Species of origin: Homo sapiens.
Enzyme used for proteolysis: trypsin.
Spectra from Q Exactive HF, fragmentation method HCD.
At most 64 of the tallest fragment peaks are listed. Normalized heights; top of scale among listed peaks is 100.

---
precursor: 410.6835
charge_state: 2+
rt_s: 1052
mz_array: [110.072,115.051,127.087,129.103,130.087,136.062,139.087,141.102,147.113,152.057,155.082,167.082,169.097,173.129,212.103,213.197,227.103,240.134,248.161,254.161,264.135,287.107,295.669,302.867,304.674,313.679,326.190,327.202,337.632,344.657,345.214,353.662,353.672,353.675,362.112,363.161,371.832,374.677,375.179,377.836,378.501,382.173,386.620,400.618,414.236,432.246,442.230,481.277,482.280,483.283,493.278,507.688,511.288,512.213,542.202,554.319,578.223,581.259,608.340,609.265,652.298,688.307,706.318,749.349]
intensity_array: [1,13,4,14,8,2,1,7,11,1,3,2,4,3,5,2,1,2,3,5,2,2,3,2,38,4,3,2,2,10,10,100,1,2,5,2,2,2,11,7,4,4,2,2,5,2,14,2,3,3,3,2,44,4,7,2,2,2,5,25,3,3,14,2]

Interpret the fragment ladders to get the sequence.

With m/z 410.6835 and charge 2+, the precursor has a neutral mass of 819.352 Da.

y series (read from the C-terminus; start 19.018, water plus a proton):
y1 147.113: +128.095 = K
y2 248.161: +101.048 = T
y3 345.214: +97.053 = P
y4 512.213: +166.999 = S(+79.97)
y5 609.265: +97.052 = P
y6 706.318: +97.053 = P
Delta (MH+ - last y): 114.04 = a mass that would fit N, or G + G

b series, read from the N-terminus, beginning at a proton (1.007):
b(n) 115.051: +114.044 = a mass that would fit N, or G + G
b(n) 212.103: +97.052 = P

What the steps support is [114.044]PPS(+79.97)PTK; they leave the rest open.

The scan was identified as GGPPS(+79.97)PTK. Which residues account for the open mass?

GG accounts for the 114.044 gap (calc. 114.043).
Calculated mass 819.353 Da; observed 819.352 Da.

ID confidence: near certain, 99%
Annotation: 115.051 (b2+); 127.087 (internal-GP-CO); 129.103 (y1-H2O+); 130.087 (y1-NH3+); 147.113 (y1+); 155.082 (internal-GP); 212.103 (b3+); 248.161 (y2+); 304.674 (y6-H3PO4++); 327.202 (y3-H2O+); 344.657 (y6-H2O++); 345.214 (y3+); 353.662 (y6++); 362.112 (internal-PPS(+79.97)); 382.173 (y7++); 414.236 (y4-H3PO4+); 511.288 (y5-H3PO4+); 512.213 (y4+); 608.340 (y6-H3PO4+); 609.265 (y5+); 688.307 (y6-H2O+); 706.318 (y6+)